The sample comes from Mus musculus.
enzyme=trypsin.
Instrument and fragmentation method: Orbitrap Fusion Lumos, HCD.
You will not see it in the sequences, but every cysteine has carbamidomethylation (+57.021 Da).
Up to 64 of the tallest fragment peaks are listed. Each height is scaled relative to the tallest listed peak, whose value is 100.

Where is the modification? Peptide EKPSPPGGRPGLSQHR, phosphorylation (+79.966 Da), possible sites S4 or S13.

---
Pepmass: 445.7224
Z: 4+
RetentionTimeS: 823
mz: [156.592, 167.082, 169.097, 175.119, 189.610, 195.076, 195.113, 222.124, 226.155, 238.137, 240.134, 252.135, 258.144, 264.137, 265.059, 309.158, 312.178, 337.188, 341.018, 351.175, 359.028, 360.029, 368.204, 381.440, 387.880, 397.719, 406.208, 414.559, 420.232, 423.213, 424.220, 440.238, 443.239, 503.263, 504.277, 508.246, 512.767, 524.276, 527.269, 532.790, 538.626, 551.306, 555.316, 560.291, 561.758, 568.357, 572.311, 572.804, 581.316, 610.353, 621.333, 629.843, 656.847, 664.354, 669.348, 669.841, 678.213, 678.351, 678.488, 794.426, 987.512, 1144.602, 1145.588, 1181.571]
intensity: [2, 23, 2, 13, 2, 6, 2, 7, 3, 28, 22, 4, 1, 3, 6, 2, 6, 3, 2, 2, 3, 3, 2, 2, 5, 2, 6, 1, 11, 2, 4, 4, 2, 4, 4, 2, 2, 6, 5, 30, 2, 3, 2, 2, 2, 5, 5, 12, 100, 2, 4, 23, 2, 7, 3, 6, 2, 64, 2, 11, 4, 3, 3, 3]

ion(s): y10 2+ at 532.790, y11 2+ at 581.316 and y12 2+ at 629.843 | fits: S4 | does not fit: S13. The modified residue is S4: EKPS[Phospho]PPGGRPGLSQHR.

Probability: 99%
Assigned peaks:
175.119	y1
312.178	y2
156.592	y2 2+
440.238	y3
527.269	y4
264.137	y4 2+
794.426	y7
397.719	y7 2+
504.277	y9 2+
532.790	y10 2+
581.316	y11 2+
387.880	y11 3+
629.843	y12 2+
420.232	y12 3+
508.246	y14 3+
381.440	y14 4+
258.144	b2
423.213	y3-NH3
524.276	y10-NH3 2+
1144.602	y11-NH3
572.311	y11-H2O 2+
572.804	y11-NH3 2+
621.333	y12-NH3 2+
664.354	y13-H3PO4 2+
240.134	b2-H2O
337.188	b3-H2O
169.097	b3-H2O 2+
424.220	b4-H3PO4
561.758	b11-H2O 2+
195.113	internal-PP
226.155	internal-KP
252.135	internal-PPG
265.059	internal-PS[Phospho]
309.158	internal-PPGG
368.204	internal-PGGR